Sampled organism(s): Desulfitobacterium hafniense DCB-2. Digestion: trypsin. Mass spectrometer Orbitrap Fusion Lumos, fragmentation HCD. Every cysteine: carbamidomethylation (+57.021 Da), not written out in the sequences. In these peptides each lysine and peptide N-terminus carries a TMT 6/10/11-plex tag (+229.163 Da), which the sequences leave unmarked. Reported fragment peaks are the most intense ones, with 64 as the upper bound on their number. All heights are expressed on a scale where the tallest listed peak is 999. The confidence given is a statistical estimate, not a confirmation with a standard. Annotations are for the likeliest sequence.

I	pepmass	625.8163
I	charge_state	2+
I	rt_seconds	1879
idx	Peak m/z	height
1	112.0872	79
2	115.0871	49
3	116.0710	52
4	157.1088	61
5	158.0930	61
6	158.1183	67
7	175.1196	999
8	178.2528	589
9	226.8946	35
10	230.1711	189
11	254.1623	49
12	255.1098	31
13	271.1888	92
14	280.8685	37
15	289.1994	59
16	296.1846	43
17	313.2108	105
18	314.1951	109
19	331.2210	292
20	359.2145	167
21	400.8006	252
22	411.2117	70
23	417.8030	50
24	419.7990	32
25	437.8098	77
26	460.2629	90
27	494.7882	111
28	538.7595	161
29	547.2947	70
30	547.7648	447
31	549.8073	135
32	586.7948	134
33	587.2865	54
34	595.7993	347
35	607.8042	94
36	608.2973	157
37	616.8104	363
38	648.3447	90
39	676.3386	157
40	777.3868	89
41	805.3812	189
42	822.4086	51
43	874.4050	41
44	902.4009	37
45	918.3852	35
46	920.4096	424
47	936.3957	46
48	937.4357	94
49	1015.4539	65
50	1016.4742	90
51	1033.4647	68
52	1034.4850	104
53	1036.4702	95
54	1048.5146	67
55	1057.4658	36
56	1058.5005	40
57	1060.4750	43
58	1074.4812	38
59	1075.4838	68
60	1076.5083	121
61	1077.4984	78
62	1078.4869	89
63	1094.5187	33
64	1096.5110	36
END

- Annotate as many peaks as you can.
  175.1196 is y1, 331.2210 is y2, 359.2145 is b1, 460.2629 is b2, 547.2947 is b3, 676.3386 is b4, 805.3812 is b5, 920.4096 is b6, 1076.5083 is b7, 538.7595 is b7^2, 157.1088 is y1-H2O, 158.0930 is y1-NH3, 313.2108 is y2-H2O, 314.1951 is y2-NH3, 874.4050 is y7-H2O, 902.4009 is b6-H2O, 1058.5005 is b7-H2O, 648.3447 is a4, 777.3868 is a5, 1048.5146 is a7, 616.8104 is precursor-H2O^2, 112.0872 is imm R-NH3, 230.1711 is intact tag

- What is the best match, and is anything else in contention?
  ETSEEDRR [almost certain, 99%]